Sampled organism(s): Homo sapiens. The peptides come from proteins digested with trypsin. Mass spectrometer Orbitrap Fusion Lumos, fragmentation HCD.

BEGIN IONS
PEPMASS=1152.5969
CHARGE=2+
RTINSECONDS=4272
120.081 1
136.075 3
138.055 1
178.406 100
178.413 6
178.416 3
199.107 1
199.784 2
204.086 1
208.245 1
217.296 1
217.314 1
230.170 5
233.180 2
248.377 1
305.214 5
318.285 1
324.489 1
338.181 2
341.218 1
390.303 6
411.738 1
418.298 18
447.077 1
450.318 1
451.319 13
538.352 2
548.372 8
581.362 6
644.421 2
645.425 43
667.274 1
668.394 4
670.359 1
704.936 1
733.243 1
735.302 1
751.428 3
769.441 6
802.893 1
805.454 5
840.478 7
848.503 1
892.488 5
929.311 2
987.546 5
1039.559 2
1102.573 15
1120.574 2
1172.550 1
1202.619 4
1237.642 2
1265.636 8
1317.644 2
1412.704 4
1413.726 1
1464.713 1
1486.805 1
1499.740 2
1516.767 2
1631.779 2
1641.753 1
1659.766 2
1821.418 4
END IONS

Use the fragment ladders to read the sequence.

The precursor is at m/z 1152.5969, its charge is 2+, and its neutral mass is 2303.179 Da.

With water plus a proton (19.018) as the starting point, the y ladder from the C-terminus reads:
y1 451.319: +432.301 = K(+304.21)
y2 548.372: +97.053 = P
y3 645.425: +97.053 = P
y4 805.454: +160.029 = C(+57.02)
y5 892.488: +87.034 = S
y6 1039.559: +147.071 = F
y7 1202.619: +163.060 = Y
y8 1317.644: +115.025 = D
y9 1464.713: +147.069 = F
From the final y ion to the full peptide (MH+): 839.47 = an unresolved gap

b ladder, starting at 1.007 for a proton, read from the N-terminus:
b1 418.298: +417.291 = L/I with the terminal +304.21
b2 581.362: +163.064 = Y
b3 668.394: +87.032 = S
b4 769.441: +101.047 = T
b5 840.478: +71.037 = A
b6 987.546: +147.068 = F
b7 1102.573: +115.027 = D
b8 1265.636: +163.063 = Y
b9 1412.704: +147.068 = F
b10 1499.740: +87.036 = S
b11 1659.766: +160.026 = C(+57.02)
What is left from the last b ion to MH+ less water: 626.41 = an unresolved gap

We match the spectrum to [+304.2071]-IYSTAFDYFSC[+57.0215]PPK[+304.2071], calculated mass 2303.179 Da. The mass differences alone cannot distinguish L from I.

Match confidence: almost certain
Peaks accounted for: 451.319 -> y1; 548.372 -> y2; 645.425 -> y3; 805.454 -> y4; 892.488 -> y5; 1039.559 -> y6; 1202.619 -> y7; 1317.644 -> y8; 1464.713 -> y9; 418.298 -> b1; 581.362 -> b2; 668.394 -> b3; 769.441 -> b4; 840.478 -> b5; 987.546 -> b6; 1102.573 -> b7; 1265.636 -> b8; 1412.704 -> b9; 1499.740 -> b10; 1659.766 -> b11; 751.428 -> b4-H2O; 1641.753 -> b11-H2O; 390.303 -> a1; 1237.642 -> a8; 1631.779 -> a11; 120.081 -> imm. F; 136.075 -> imm. Y; 305.214 -> intact tag